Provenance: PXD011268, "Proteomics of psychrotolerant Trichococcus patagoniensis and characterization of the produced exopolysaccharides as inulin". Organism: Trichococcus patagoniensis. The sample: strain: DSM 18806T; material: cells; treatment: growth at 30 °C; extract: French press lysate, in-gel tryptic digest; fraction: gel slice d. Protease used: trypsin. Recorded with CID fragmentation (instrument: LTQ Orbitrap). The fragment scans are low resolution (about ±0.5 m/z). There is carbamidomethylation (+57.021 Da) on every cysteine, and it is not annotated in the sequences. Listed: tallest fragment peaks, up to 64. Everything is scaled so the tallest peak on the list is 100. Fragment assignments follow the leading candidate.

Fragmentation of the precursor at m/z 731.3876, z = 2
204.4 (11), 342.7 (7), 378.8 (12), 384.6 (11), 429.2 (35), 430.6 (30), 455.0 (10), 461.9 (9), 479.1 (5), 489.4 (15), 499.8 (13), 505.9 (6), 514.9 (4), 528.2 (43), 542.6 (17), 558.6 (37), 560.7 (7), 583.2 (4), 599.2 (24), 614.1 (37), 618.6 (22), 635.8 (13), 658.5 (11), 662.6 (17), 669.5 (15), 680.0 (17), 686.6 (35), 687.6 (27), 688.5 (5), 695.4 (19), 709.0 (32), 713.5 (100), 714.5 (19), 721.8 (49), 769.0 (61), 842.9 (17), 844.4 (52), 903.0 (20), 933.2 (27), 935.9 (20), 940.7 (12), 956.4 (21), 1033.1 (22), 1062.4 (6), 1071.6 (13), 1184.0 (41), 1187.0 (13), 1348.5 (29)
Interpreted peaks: 429.2 -> y5; 599.2 -> y7; 956.4 -> y10; 479.1 -> y10++; 505.9 -> b4
Possible sequences:
- M[+15.9949]MNLIIMGLPGAGK, 50%
- MM[+15.9949]NLIIMGLPGAGK, 35%
These differ only in where the modification sits.
From protein: Adenylate kinase (adk, A0A2T5IP74) | Residues: 1-14 | Taxon: Trichococcus patagoniensis | Measured neutral mass: 1460.761 Da